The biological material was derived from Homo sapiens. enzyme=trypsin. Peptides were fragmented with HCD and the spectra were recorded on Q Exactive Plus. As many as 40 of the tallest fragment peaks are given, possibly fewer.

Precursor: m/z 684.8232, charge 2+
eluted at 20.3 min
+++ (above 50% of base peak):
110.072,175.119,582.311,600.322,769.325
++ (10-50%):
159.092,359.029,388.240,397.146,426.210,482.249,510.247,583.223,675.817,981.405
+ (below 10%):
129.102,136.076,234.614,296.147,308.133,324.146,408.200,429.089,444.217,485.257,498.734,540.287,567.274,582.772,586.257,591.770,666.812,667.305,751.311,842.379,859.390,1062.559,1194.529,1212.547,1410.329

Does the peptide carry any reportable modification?
Yes, this peptide carries deamidation on N9.

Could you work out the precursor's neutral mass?
It comes to 1367.632 Da, via (m/z − 1.00728) × 2.

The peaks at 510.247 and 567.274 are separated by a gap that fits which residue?
The distance between the peaks is 57.027, which fits the residue mass of glycine (G), 57.021.

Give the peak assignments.
mz,ion
175.119,y1 +R
388.240,y3 +GR
600.322,y5 +PN(deam)
859.390,y8 +GSD
498.734,y9++ +H
591.770,y10++ +W
510.247,b4
567.274,b5 +G
769.325,b7 +SD
981.405,b9 +PN(deam)
1194.529,b11 +GR
485.257,y4-H2O
842.379,y8-NH3
582.772,y10-H2O++
751.311,b7-H2O
482.249,a4
675.817,prec-H2O++
324.146,internal WH
397.146,internal HGSD
426.210,internal PN(deam)GR
110.072,Imm-H
159.092,Imm-W

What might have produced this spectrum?
1. SVWHGSDPN(deam)GRR, 98%

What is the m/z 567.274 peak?
Peak m/z 567.274 -> b5: the first 5 residues (SVWHG), charge 1+.

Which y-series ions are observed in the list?
y1, y3, y5, y8, y9 and y10.

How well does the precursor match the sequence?
A theoretical m/z of 684.8238 puts the error at -0.9 ppm.

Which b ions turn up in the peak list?
b4, b5, b7, b9 and b11.